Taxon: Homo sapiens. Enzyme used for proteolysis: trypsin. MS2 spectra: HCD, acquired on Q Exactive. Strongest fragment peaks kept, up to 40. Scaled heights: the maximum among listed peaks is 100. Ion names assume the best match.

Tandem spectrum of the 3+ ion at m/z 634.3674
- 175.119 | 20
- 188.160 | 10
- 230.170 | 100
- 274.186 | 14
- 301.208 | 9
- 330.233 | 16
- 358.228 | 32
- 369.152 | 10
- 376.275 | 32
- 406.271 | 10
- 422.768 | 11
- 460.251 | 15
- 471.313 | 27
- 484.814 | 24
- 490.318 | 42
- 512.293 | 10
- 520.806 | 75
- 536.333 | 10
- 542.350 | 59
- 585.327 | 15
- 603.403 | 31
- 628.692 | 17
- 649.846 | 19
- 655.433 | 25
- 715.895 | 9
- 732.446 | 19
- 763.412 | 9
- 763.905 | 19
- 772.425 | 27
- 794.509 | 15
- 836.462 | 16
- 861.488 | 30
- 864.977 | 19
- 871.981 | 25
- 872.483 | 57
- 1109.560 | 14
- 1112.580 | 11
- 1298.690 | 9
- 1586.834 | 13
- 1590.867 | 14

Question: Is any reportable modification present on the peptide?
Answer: The answer is yes: a TMT 6/10/11-plex tag on the N-terminus and a TMT 6/10/11-plex tag on K12.

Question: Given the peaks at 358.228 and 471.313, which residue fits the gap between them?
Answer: Observed 113.085, residue mass 113.084, matched to leucine or isoleucine (L/I).

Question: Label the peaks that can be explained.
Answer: 230.170: whole tag, 330.233: a1, 358.228: b1, 376.275: y1, 406.271: b5 2+, 471.313: b2, 490.318: y2, 512.293: b7-NH3 2+, 520.806: b7 2+, 542.350: b3, 585.327: b8 2+, 603.403: y3, 628.692: parent-NH3 3+, 649.846: b9 2+, 655.433: b4, 715.895: y10 2+, 732.446: y4, 763.412: b11 2+, 794.509: b5-NH3, 861.488: y5, 1298.690: b9

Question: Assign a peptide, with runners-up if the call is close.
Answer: [TMT6plex]-QLAIRNDEELNK[TMT6plex]
Match confidence: secure, 99%

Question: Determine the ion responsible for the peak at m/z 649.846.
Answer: m/z 649.846 is identified as b9 2+, representing the first 9 residues (QLAIRNDEE), charge 2+.

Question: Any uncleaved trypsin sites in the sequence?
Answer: No cut occurred after R5, so the count is 1.